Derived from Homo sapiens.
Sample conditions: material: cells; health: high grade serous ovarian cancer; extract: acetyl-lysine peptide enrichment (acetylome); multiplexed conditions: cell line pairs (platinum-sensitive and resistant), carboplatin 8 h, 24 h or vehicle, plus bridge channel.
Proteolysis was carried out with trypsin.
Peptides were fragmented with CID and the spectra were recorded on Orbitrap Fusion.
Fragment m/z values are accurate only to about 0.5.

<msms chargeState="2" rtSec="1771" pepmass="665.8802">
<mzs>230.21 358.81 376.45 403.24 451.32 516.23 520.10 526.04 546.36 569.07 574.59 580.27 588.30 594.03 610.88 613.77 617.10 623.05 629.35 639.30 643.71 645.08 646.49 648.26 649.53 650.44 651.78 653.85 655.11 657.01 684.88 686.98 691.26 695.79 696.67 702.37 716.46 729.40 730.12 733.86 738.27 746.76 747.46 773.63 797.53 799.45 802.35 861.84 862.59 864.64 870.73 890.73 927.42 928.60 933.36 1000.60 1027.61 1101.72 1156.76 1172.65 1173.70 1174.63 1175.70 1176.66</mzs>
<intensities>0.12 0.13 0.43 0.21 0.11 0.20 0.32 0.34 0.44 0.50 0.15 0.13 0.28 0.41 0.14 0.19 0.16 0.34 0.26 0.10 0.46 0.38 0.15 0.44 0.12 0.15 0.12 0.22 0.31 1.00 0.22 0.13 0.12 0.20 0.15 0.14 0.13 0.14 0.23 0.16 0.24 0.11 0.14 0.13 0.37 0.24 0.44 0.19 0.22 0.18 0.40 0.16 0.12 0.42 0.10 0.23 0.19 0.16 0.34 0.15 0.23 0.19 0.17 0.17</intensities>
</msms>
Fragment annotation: y(3) 403.24, y(5) 702.37, y(8) 1000.60, b(3) 516.23, b(4) 629.35, b(5) 799.45, b(6) 928.60, b(7) 1027.61, b(8) 1156.76, precursor-H2O++ 657.01
Shortlist:
* (tmt)-TGQIK(ac)EVER	99%
Modifications: a TMT 6/10/11-plex tag on the N-terminus and acetylation on K5
Elemental formula: C54[13C]4H100N15[15N]O19
Bond coverage: 7 of 8
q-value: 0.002
Neutral mass: 1329.746 Da